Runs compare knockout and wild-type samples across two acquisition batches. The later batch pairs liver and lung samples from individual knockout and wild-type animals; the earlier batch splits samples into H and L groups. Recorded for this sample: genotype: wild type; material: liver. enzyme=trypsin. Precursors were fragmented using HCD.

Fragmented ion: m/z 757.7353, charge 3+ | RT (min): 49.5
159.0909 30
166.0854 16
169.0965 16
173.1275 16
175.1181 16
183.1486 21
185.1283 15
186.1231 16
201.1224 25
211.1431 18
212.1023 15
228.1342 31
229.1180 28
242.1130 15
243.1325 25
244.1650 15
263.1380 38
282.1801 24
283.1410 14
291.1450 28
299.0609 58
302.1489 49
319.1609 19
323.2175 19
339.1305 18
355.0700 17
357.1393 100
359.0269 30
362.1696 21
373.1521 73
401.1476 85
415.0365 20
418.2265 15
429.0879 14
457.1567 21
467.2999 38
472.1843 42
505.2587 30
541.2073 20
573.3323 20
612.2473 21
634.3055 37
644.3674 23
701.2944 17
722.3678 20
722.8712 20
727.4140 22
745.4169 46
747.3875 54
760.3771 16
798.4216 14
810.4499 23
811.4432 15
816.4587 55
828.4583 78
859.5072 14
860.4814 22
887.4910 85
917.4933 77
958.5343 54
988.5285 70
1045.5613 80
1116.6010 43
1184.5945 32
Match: [+57.0215]-KPALPYTPGSDVAGIIESVGDK, 0.80; K[+57.0215]PALPYTPGSDVAGIIESVGDK, 0.10
The doubt is over which residue is modified.
Marked peaks for the leading candidate:
357.1393,internal PGSD
828.4583,b7
917.4933,y9
988.5285,y10
747.3875,y7
467.2999,b4
634.3055,y6
1184.5945,b11
228.1342,internal VAG
505.2587,y5
282.1801,internal PAL
810.4499,b7-H2O
727.4140,b6
860.4814,y8
362.1696,internal PYT
722.8712,y15++ iso1
722.3678,y15++
319.1609,y3
169.0965,b3-NH3++
186.1231,b1
418.2265,y4
811.4432,b7-NH3
242.1130,internal PGS